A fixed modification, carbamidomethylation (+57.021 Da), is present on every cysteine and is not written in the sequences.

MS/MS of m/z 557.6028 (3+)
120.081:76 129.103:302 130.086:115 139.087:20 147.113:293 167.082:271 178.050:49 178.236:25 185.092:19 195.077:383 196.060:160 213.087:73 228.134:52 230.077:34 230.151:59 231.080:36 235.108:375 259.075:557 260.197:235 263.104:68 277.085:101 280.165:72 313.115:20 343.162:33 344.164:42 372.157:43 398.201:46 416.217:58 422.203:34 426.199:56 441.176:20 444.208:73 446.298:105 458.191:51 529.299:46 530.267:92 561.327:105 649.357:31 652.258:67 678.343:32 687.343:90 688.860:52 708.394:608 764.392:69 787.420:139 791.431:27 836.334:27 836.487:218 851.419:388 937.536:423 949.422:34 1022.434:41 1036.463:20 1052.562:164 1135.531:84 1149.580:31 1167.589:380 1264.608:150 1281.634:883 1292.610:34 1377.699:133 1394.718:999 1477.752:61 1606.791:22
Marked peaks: 120.081 = Imm-F, 129.103 = y1-H2O, 130.086 = y1-NH3, 147.113 = y1, 213.087 = b2-CH4SO, 228.134 = internal-LN, 230.077 = internal-ND, 230.151 = internal-TK, 235.108 = internal-FD-CO, 259.075 = b2-H2O, 260.197 = y2, 263.104 = internal-FD, 277.085 = b2, 343.162 = internal-LND, 372.157 = b3-H2O, 446.298 = y4, 458.191 = internal-LNDD, 561.327 = y5, 688.860 = y12-H2O^2+, 708.394 = y6, 836.487 = y7, 937.536 = y8, 1052.562 = y9, 1149.580 = y10-H2O, 1167.589 = y10, 1264.608 = y11-NH3, 1281.634 = y11, 1377.699 = y12-NH3, 1394.718 = y12, 1477.752 = y13-CH4SO
Candidate: EM(+15.99)LNDDTKFDSVLK 0.99
Elemental formula: C71H115N17O27S
Calculated mass: 1669.7869 Da
Share of listed intensity explained: 72%
Backbone bonds with an ion: 11 of 13
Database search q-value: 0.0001
Order not shown by the fragments: E1-M2, S11-V12

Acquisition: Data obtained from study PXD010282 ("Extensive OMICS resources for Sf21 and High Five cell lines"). The study covers Spodoptera frugiperda and Trichoplusia ni. Conditions of this sample: strain: High Five; material: cells; extract: tryptic peptides, high pH reversed-phase prefractionated; method: MaxQuant Andromeda peak list, HCD FTMS. The digestion used trypsin. Charge deconvolution was applied to those fragments whose charge was readable.